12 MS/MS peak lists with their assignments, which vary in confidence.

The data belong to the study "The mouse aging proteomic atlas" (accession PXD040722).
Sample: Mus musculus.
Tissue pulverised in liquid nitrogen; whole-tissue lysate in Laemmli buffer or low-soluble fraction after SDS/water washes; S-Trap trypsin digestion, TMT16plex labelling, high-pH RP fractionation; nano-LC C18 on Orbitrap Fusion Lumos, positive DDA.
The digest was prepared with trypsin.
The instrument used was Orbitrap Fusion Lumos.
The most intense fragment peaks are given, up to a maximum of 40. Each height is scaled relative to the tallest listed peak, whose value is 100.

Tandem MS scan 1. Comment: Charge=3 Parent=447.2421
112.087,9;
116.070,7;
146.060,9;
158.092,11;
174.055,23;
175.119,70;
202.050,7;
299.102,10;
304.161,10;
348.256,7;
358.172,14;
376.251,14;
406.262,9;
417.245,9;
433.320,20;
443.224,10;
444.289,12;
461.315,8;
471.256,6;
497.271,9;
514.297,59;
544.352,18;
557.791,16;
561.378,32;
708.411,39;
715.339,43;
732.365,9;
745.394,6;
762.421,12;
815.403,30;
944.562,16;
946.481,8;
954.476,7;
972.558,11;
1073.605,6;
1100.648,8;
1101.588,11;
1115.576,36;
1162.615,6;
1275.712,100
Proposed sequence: [TMTpro]-RM[Oxidation]W[Dioxidation]PLER (fairly high, 90%)
Calculated monoisotopic mass: 1338.7039 Da
Order not fixed by the main ion series: none
Ions assigned: 112.087 is imm R-NH3, 158.092 is y1-NH3, 175.119 is y1, 304.161 is y2, 358.172 is y5-NH3²⁺, 417.245 is y3, 433.320 is a1, 461.315 is b1, 497.271 is y4-NH3, 514.297 is y4, 544.352 is b2-CH4SO, 715.339 is y5-NH3, 732.365 is y5, 762.421 is b3-CH4SO, 815.403 is y6-CH4SO, 972.558 is b5-CH4SO

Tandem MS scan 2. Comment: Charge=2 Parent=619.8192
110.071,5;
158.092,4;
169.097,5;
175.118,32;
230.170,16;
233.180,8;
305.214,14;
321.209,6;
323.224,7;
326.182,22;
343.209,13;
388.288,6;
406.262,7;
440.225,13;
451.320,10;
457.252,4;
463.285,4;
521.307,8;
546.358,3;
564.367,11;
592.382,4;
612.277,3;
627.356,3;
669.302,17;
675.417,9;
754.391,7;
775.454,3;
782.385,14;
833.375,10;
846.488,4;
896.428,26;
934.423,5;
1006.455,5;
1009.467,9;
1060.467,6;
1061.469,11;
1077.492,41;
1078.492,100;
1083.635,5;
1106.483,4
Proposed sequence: [+304.2071]-TGC[+45.9877]GINPAR (fairly high, 90%)
Ions assigned: 158.092 is y1-NH3, 175.118 is y1, 305.214 is tag ion, 326.182 is y3-NH3, 343.209 is y3, 406.262 is b1, 440.225 is y4-NH3, 457.252 is y4, 463.285 is b2, 612.277 is b3, 627.356 is y6, 669.302 is b4, 754.391 is a5, 782.385 is b5, 833.375 is y8, 896.428 is b6

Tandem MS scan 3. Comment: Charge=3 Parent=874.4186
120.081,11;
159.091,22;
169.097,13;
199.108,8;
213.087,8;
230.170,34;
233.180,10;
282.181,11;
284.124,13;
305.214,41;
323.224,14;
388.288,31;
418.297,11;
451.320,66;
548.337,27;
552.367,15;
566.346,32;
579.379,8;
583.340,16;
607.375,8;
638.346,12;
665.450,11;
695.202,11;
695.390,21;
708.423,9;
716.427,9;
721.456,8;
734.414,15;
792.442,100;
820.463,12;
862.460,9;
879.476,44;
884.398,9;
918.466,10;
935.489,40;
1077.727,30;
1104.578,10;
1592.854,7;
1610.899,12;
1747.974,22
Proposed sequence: NSWK[+304.2071]DPALC[+45.9877]C[+45.9877]DLSPEDK[+304.2071] (fairly high, 90%)
Ions assigned: 159.091 is imm W, 169.097 is internal-PA, 213.087 is internal-DP, 282.181 is internal-PAL, 284.124 is internal-DPA, 305.214 is tag ion, 451.320 is y1, 548.337 is y2-H2O, 566.346 is y2, 695.202 is internal-PALC[+45.9877]C[+45.9877]D, 695.390 is y3, 716.427 is internal-K[+304.2071]DPA, 734.414 is internal-WK[+304.2071]D, 792.442 is y4, 820.463 is b4, 879.476 is y5, 918.466 is b5-NH3, 935.489 is b5

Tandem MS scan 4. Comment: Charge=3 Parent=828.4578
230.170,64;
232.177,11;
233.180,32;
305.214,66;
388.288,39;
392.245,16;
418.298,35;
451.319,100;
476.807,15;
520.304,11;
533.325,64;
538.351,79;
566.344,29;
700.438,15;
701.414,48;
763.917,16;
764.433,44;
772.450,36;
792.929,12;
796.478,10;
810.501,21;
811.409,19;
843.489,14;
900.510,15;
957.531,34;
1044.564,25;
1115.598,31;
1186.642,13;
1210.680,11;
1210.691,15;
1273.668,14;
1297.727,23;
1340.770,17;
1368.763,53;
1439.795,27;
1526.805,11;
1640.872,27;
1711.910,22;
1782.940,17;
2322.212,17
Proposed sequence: [TMTpro]-SQK[TMTpro]EESAASGGAAYSK[TMTpro] (high, 99%)
Calculated monoisotopic mass: 2482.3485 Da
Specificity: one end was not made by the enzyme
Order not fixed by the main ion series: none
Ions assigned: 305.214 is tag ion, 392.245 is b1, 451.319 is y1, 476.807 is b3²⁺, 520.304 is b2, 538.351 is y2, 701.414 is y3, 763.917 is b9²⁺, 772.450 is y4, 843.489 is y5, 900.510 is y6, 957.531 is y7, 1044.564 is y8, 1115.598 is y9, 1186.642 is y10, 1210.691 is b5, 1273.668 is y11, 1297.727 is b6, 1340.770 is a7, 1368.763 is b7, 1439.795 is b8, 1640.872 is b11, 1711.910 is b12, 1782.940 is b13

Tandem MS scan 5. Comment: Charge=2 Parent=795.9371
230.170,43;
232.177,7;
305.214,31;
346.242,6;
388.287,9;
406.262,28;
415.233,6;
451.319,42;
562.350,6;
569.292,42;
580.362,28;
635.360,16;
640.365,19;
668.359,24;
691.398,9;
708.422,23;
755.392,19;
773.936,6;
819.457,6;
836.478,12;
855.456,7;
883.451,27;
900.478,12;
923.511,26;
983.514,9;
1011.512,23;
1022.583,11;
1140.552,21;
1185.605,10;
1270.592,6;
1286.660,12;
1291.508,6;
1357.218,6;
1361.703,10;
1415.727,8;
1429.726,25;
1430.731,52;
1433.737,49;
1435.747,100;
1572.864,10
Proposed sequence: [TMTpro]-TM[Dioxidation]VSQQEK[TMTpro] (fairly high, 90%)
Calculated monoisotopic mass: 1589.8580 Da
Order not fixed by the main ion series: none
Ions assigned: 305.214 is tag ion, 406.262 is b1, 451.319 is y1, 562.350 is y2-H2O, 569.292 is b2, 580.362 is y2, 640.365 is a3, 668.359 is b3, 691.398 is y3-NH3, 708.422 is y3, 755.392 is b4, 819.457 is y4-NH3, 836.478 is y4, 855.456 is a5, 883.451 is b5, 923.511 is y5, 983.514 is a6, 1011.512 is b6, 1022.583 is y6, 1140.552 is b7, 1185.605 is y7

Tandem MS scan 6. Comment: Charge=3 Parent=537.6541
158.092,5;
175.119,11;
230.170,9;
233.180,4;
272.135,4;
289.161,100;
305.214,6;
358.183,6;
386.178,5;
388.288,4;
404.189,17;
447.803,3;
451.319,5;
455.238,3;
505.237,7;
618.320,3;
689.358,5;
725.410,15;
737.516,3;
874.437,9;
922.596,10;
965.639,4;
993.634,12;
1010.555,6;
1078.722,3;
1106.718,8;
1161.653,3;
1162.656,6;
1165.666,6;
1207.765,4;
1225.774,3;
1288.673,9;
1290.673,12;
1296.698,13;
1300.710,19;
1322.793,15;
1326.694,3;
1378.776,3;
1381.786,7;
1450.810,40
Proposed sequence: [TMTpro]-K[TMTpro]GQAITN[Deamidated]GGR (high, 99%)
Calculated monoisotopic mass: 1609.9397 Da
Order not fixed by the main ion series: G2-Q3
Ions assigned: 158.092 is y1-NH3, 175.119 is y1, 272.135 is y3-NH3, 289.161 is y3, 305.214 is tag ion, 386.178 is y4-H2O, 404.189 is y4, 505.237 is y5, 618.320 is y6, 689.358 is y7, 737.516 is b1, 874.437 is y9, 922.596 is b3, 965.639 is a4, 993.634 is b4, 1078.722 is a5, 1106.718 is b5, 1207.765 is b6, 1322.793 is b7

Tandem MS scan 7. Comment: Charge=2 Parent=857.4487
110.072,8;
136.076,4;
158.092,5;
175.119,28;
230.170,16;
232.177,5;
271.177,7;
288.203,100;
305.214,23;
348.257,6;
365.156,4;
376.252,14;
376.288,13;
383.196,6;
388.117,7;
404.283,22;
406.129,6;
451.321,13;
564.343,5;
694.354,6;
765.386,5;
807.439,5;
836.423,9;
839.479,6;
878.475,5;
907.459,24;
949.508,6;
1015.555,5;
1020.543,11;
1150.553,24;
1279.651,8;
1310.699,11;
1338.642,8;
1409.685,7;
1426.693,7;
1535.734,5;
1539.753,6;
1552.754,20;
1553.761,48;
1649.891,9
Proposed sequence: [TMTpro]-AGNW[Dioxidation]AAIYQDIR (fairly high, 90%)
Calculated monoisotopic mass: 1712.8807 Da
Order not fixed by the main ion series: G2-W4, Y8-D10
Ions assigned: 136.076 is imm Y, 158.092 is y1-NH3, 175.119 is y1, 271.177 is y2-NH3, 288.203 is y2, 305.214 is tag ion, 348.257 is a1, 376.252 is b1, 694.354 is y5, 765.386 is b4, 807.439 is y6, 836.423 is b5, 878.475 is y7, 907.459 is b6, 949.508 is y8, 1020.543 is b7, 1150.553 is y9-NH3, 1338.642 is y11, 1426.693 is b10

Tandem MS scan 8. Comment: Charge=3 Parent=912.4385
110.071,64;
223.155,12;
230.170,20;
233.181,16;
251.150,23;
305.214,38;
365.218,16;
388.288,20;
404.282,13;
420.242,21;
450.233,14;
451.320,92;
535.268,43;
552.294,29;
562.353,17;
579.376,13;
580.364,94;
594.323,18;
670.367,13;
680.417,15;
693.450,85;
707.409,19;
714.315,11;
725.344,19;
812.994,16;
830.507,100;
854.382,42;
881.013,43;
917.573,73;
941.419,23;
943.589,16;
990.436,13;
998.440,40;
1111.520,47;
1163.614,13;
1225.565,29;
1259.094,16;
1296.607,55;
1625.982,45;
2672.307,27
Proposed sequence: [+304.2071]-DDW[+3.9949]ESGLNAM[+15.9949]EC[+45.9877]ALHLEK[+304.2071] (low, 40%)
Ions assigned: 110.071 is imm H, 223.155 is internal-LH-CO, 251.150 is internal-LH, 305.214 is tag ion, 420.242 is b1, 451.320 is y1, 535.268 is b2, 562.353 is y2-H2O, 580.364 is y2, 693.450 is y3, 725.344 is b3, 830.507 is y4, 854.382 is b4, 941.419 is b5, 943.589 is y5, 998.440 is b6, 1111.520 is b7, 1163.614 is y7, 1225.565 is b8, 1296.607 is b9

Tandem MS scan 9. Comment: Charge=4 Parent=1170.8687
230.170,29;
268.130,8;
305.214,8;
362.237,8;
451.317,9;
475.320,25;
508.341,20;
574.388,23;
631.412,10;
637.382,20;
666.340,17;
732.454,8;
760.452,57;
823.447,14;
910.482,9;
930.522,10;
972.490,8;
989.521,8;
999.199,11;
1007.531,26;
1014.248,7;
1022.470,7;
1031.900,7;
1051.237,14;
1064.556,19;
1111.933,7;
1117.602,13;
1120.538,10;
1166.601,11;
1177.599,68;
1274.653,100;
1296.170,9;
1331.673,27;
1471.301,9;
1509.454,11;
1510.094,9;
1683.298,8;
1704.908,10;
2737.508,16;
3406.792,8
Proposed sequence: [TMTpro]-GLVGEP[Oxidation]GPAGSK[TMTpro]GESGNK[TMTpro]GEP[Oxidation]GSVGAQGPP[Oxidation]GPSGEEGK[TMTpro] (low, 40%)
Ions assigned: 268.130 is internal-P[Oxidation]GP, 305.214 is tag ion, 362.237 is b1, 451.317 is y1, 475.320 is b2, 508.341 is y2, 574.388 is b3, 631.412 is b4, 637.382 is y3, 666.340 is y11²⁺, 732.454 is a5, 760.452 is b5, 823.447 is y5, 910.482 is y6, 930.522 is b7, 972.490 is y18²⁺, 989.521 is y7-H2O, 1007.531 is y7, 1031.900 is b24³⁺, 1064.556 is y8, 1166.601 is p-NH3⁴⁺, 1177.599 is y9, 1274.653 is y10, 1331.673 is y11, 2737.508 is b20, 3406.792 is b28

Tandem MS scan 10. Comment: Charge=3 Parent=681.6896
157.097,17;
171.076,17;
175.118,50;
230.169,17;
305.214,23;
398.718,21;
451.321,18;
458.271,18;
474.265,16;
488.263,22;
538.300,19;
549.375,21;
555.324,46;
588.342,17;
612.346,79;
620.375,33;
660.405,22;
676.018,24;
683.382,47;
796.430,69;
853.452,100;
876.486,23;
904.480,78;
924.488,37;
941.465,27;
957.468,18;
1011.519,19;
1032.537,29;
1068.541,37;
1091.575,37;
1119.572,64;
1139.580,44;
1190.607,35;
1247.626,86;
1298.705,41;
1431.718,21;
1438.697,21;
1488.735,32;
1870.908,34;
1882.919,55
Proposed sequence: [TMTpro]-RGSP[Oxidation]GEAGSAGP[Oxidation]AGPP[Oxidation]GLR (medium, 70%)
Ions assigned: 171.076 is internal-P[Oxidation]G, 175.118 is y1, 305.214 is tag ion, 398.718 is y8²⁺, 458.271 is y4, 488.263 is b7²⁺, 538.300 is y5-NH3, 555.324 is y5, 588.342 is b3-NH3, 612.346 is y6, 676.018 is p-NH3³⁺, 683.382 is y7, 796.430 is y8, 853.452 is y9, 876.486 is a6, 904.480 is b6, 924.488 is y10, 1011.519 is y11, 1032.537 is b8, 1068.541 is y12, 1091.575 is a9, 1119.572 is b9, 1139.580 is y13, 1190.607 is b10, 1247.626 is b11, 1431.718 is b13, 1438.697 is y16, 1488.735 is b14

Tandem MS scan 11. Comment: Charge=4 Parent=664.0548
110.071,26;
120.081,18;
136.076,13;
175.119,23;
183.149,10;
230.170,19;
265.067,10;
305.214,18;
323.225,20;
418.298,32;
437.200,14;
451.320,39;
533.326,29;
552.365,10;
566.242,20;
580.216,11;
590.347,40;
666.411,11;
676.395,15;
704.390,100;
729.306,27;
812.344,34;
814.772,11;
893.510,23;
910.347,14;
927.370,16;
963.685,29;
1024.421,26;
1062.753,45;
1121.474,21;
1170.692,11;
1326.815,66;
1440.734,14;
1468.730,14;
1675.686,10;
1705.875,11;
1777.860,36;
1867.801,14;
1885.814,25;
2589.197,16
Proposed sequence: [TMTpro]-LDGNPLTQSSLPPDM[Oxidation]YEC[Methylthio]LR plus a calcium ion in place of two protons (+37.947 Da), site not determined (very low, 25%) / [TMTpro]-LDGNPLTQSSLP[Oxidation]PDMYEC[Methylthio]LR with a calcium ion in place of two protons (+37.947 Da) (unlocalised) (very low, 5%) / [TMTpro]-LDGNPLTQSSLPP[Oxidation]DMYEC[Methylthio]LR and a calcium ion in place of two protons (+37.947 Da), position not fixed by the fragments (very low, 5%)
Localization is not certain.
Ions assigned (first sequence): 136.076 is imm Y, 175.119 is y1, 305.214 is tag ion, 418.298 is b1, 437.200 is y3, 533.326 is b2, 566.242 is y4, 590.347 is b3, 676.395 is a4, 704.390 is b4, 729.306 is y5, 812.344 is y6-CH4SO, 1675.686 is y14-CH4SO, 1777.860 is b14, 1885.814 is y16-CH4SO

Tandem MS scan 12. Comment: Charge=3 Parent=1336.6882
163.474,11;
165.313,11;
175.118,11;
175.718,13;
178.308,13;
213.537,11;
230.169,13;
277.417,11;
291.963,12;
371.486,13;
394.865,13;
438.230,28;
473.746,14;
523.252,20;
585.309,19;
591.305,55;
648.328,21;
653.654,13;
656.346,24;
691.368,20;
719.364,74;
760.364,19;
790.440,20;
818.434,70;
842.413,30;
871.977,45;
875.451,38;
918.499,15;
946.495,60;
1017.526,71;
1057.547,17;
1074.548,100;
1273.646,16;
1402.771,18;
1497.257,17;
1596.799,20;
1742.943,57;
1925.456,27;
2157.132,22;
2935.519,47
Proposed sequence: [TMTpro]-GNDGAVGAAGPP[Oxidation]GPTGPTGPP[Oxidation]GFP[Oxidation]GAVGAK[TMTpro]GEAGPQGAR (very low, 30%)
Ions assigned: 175.118 is y1, 523.252 is internal-PP[Oxidation]GPTG, 585.309 is y6, 591.305 is b3, 648.328 is b4, 656.346 is y7, 691.368 is a5, 719.364 is b5, 790.440 is a6, 818.434 is b6, 842.413 is y9, 871.977 is y16²⁺, 875.451 is b7, 918.499 is a8, 946.495 is b8, 1017.526 is b9, 1074.548 is b10, 1402.771 is y12, 1596.799 is b16, 1742.943 is y16, 2157.132 is y20